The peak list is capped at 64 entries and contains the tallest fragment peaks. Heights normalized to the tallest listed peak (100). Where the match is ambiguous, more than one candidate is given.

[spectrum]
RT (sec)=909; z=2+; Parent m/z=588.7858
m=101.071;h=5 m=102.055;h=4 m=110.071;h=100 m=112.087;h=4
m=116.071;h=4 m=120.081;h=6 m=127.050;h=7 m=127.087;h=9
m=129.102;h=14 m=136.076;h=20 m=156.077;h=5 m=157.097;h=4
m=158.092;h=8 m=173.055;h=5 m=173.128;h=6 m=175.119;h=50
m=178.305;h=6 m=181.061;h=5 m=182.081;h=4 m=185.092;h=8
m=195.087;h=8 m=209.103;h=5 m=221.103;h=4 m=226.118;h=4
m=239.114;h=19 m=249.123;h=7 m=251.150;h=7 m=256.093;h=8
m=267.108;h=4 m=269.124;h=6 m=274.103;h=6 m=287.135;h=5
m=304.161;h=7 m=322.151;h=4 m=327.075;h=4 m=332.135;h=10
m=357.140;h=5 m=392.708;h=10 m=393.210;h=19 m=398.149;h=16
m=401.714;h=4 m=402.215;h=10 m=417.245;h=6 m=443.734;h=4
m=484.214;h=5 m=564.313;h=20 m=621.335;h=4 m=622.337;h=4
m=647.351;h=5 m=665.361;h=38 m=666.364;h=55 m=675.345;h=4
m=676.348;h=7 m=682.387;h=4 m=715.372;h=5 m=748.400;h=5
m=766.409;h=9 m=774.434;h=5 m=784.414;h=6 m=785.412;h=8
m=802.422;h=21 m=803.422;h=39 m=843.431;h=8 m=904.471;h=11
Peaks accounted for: y1 at 175.119 | y2 at 304.161 | y3 at 417.245 | y4 at 564.313 | y5 at 665.361 | y6 at 802.422 | y6^2 at 401.714 | b2 at 173.055 | b3 at 274.103 | y1-NH3 at 158.092 | y2-NH3 at 287.135 | y5-H2O at 647.351 | y6-H2O at 784.414 | y6-H2O^2 at 392.708 | b3-H2O at 256.093 | b4-H2O at 357.140 | internal TH-H2O at 221.103 | internal TH at 239.114 | internal TF at 249.123 | Imm-E at 102.055 | Imm-H at 110.071 | Imm-R-NH3 at 112.087 | Imm-F at 120.081
Top hit: GDTTHTFIER (near certain, 99%)
Mods: none; Theoretical neutral mass: 1175.5571 Da; Precursor mass error: -0.0 ppm; Protein's organism: Scylla paramamosain

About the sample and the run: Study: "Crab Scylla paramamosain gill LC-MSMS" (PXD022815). The sample comes from Scylla paramamosain. Digestion enzyme: trypsin. Tandem mass spectra were obtained on Orbitrap Fusion Lumos by means of HCD fragmentation.